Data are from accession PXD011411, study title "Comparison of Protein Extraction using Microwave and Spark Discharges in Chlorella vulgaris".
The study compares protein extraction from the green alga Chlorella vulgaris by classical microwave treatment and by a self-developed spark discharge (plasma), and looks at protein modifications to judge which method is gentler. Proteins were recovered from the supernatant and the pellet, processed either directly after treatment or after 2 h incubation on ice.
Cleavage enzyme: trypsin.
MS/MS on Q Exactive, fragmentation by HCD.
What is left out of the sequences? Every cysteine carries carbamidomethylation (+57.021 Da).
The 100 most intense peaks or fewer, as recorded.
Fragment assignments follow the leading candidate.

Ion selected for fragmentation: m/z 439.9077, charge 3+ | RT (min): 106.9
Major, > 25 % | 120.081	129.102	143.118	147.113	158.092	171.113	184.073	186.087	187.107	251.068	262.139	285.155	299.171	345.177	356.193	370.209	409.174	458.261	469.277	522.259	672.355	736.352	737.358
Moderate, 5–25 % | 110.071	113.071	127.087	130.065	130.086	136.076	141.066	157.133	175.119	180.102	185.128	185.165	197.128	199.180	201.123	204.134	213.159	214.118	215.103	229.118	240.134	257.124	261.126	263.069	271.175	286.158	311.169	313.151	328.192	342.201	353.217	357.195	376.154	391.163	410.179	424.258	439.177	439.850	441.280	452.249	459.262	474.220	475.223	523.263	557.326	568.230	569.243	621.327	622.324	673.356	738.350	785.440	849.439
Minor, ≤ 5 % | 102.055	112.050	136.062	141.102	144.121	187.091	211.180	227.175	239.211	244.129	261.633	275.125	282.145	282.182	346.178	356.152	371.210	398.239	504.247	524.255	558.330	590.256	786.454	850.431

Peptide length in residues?
The peptide has 12 residues.

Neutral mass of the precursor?
Applying (m/z − 1.00728) × 3 yields 1316.701 Da.

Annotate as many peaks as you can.
y(1) +K 147.11
y(2) +D 262.14
y(3) +M[Oxidation] 409.17
y(4) +I 522.26
y(4)^2 261.63
y(5) +V 621.33
y(5)^2 311.17
y(6) +D 736.35
y(7) +L 849.44
b(2) +AV 171.11
b(3) +N 285.16
b(4) +A 356.19
b(5) +L 469.28
y(1)-H2O 129.10
y(1)-NH3 130.09
y(2)-H2O 244.13
y(3)-CH4SO 345.18
y(3)-H2O 391.16
y(4)-CH4SO 458.26
y(4)-H2O 504.25
y(5)-CH4SO 557.33
y(6)-CH4SO 672.36
y(7)-CH4SO 785.44
b(5)-NH3 452.25
a(2) 143.12
a(5) 441.28
int. NAL 299.17
int. LLD 342.20
int. IM[Oxidation]D 376.15
int. VNAL 398.24
int. DVIM[Oxidation] 475.22
a(2)+i 144.12
b(3)+i 286.16
y(3)-CH4SO+i 346.18
b(4)+i 357.20
y(3)+i 410.18
y(4)-CH4SO+i 459.26
y(4)+i 523.26
y(5)-CH4SO+i 558.33
y(5)+i 622.32
y(6)-CH4SO+i 673.36
y(6)+i 737.36

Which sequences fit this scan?
AVNALLDVIM[Oxidation]DK [0.99]

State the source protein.
Uncharacterized protein (D9Q98_005558, A0A9D4TM70), residues 66 to 77.

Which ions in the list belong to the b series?
b2, b3, b4 and b5.

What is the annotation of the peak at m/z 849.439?
Assignment for m/z 849.439: y(7), i.e. the last 7 residues (LDVIMDK), charge 1+.